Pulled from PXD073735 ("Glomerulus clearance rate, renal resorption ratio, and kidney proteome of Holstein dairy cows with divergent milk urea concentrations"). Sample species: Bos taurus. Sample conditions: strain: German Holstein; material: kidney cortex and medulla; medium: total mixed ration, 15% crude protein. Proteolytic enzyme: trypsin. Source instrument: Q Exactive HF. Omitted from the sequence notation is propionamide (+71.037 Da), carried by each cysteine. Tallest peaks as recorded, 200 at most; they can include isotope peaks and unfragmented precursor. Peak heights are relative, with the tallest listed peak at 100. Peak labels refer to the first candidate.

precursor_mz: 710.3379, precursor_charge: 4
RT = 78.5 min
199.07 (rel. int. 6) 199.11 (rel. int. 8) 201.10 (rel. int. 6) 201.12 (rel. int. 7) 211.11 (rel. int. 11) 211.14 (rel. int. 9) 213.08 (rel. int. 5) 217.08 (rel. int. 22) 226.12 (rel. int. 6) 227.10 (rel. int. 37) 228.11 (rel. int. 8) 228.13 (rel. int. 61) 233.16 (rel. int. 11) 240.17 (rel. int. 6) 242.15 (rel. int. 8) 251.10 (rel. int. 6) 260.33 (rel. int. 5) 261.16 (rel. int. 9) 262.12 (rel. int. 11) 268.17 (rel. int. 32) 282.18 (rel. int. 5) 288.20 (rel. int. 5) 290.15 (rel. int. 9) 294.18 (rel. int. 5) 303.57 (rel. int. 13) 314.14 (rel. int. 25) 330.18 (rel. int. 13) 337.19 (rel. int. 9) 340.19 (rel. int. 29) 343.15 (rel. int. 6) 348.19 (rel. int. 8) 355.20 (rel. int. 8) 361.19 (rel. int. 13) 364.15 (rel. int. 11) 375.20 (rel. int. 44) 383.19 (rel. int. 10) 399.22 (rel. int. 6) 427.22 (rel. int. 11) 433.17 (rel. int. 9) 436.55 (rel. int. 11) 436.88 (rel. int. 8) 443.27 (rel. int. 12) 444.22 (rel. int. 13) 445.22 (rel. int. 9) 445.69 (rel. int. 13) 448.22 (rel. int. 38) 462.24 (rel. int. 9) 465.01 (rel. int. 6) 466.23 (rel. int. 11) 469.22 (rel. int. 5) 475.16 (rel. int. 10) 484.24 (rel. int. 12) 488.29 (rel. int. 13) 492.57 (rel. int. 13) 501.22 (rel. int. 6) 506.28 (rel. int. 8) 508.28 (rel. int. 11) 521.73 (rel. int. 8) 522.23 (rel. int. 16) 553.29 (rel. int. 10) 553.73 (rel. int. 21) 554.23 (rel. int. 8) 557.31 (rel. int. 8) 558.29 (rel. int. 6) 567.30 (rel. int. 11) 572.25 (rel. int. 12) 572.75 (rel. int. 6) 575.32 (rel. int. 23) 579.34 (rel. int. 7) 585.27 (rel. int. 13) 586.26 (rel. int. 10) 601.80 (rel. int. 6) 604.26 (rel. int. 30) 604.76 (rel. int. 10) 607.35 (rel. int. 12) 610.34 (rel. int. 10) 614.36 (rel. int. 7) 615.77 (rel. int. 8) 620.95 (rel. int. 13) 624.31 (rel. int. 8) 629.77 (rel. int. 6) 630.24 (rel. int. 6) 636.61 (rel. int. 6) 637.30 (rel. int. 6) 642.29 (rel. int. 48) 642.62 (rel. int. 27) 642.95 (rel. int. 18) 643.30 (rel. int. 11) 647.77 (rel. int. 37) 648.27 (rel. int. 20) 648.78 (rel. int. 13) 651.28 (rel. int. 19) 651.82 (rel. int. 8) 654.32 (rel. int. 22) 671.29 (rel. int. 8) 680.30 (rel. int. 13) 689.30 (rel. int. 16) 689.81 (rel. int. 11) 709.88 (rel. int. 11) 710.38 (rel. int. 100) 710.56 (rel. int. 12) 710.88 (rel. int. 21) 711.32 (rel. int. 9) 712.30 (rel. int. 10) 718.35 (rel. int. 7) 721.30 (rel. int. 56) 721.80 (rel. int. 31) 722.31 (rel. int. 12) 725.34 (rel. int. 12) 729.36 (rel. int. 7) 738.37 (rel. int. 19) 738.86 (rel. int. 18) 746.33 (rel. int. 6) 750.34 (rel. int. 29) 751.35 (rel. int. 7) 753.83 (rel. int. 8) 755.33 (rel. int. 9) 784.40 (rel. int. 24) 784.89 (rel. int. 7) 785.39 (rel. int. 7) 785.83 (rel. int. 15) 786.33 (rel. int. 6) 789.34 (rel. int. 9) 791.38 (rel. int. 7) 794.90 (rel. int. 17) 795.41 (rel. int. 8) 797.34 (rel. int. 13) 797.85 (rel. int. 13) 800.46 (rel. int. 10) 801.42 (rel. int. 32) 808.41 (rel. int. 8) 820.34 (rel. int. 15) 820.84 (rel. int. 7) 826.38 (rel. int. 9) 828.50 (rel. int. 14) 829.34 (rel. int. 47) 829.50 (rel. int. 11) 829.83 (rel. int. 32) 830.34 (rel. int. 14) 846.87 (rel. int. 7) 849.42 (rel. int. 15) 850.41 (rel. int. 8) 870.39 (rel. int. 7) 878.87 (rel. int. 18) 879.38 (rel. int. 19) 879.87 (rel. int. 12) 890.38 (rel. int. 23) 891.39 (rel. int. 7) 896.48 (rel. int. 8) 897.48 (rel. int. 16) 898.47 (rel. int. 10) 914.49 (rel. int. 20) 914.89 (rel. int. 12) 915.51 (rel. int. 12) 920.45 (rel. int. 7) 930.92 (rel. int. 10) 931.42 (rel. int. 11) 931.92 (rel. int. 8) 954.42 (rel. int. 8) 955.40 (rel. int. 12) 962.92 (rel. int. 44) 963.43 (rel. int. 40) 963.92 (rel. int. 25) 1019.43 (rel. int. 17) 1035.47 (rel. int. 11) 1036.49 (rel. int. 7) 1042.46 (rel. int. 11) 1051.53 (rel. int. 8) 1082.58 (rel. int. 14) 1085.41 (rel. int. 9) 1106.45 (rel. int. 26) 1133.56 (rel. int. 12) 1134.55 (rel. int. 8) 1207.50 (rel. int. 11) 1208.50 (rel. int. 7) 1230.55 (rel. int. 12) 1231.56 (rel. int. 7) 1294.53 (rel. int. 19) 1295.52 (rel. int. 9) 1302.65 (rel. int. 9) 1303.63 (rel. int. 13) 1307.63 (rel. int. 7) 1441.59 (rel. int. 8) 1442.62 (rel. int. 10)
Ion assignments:
ion	m/z
y2	290.15
y3	361.19
y4	448.22
y5	585.27
y6	642.29
y7	789.34
y8	890.38
y8²⁺	445.69
y9	1019.43
y10	1106.45
y10²⁺	553.73
y11	1207.50
y11²⁺	604.26
y12	1294.53
y12²⁺	647.77
y13	1441.59
y13²⁺	721.30
y14²⁺	785.83
y15²⁺	829.34
y16²⁺	878.87
y16³⁺	586.26
y18²⁺	962.92
y21³⁺	755.33
b2	228.13
b3	375.20
b4	488.29
b5	575.32
b7	801.42
b8	914.49
b10	1082.58
y7-CH4SO	725.34
y8-CH4SO	826.38
y9-H2O²⁺	501.22
y10-CH4SO	1042.46
y11-CH4SO²⁺	572.25
y12-CH4SO²⁺	615.77
y13-CH4SO²⁺	689.30
y13-H2O²⁺	712.30
y14-CH4SO²⁺	753.83
y15-CH4SO²⁺	797.34
y15-H2O²⁺	820.34
y16-CH4SO²⁺	846.87
y18-CH4SO²⁺	930.92
y18-NH3²⁺	954.42
b2-NH3	211.11
b5-H2O	557.31
b5-NH3	558.29
b7-NH3	784.40
b8-H2O	896.48
b8-NH3	897.48
b23-H2O²⁺	1230.55
SE-H2O internal	199.07
PE-CO internal	199.11
LS internal	201.12
LP internal	211.14
SE internal	217.08
PE internal	227.10
FL-CO internal	233.16
FL internal	261.16
NF internal	262.12
PAV internal	268.17
LPA internal	282.18
SPE internal	314.14
FLS-H2O internal	330.18
PEL internal	340.19
FLS internal	348.19
PAVS internal	355.20
SEF internal	364.15
LSPE internal	427.22
NFLS internal	462.24
PAVSE internal	484.24
PELPA internal	508.28
PE internal 13C	228.11
y10²⁺ 13C	554.23
y11-CH4SO²⁺ 13C	572.75
y11²⁺ 13C	604.76
y6 13C	643.30
y12²⁺ 13C	648.27
y12²⁺ 13C2	648.78
y13-CH4SO²⁺ 13C	689.81
y13²⁺ 13C	721.80
y13²⁺ 13C2	722.31
y14²⁺ 13C	786.33
y15-CH4SO²⁺ 13C	797.85
y15-H2O²⁺ 13C	820.84
b8-NH3 13C	898.47
y18-CH4SO²⁺ 13C	931.42
y18-CH4SO²⁺ 13C2	931.92
y18²⁺ 13C	963.43
y11 13C	1208.50
y12 13C	1295.52
Leading candidate: LNFLSPELPAVSEFSTSETM(ox)GHSADR
Probability correct: 99%
Close rivals: -
Modified residues: oxidation on M20; Precursor error: +1.7 ppm; Share of listed intensity explained: 58%; Bonds covered: 21 of 25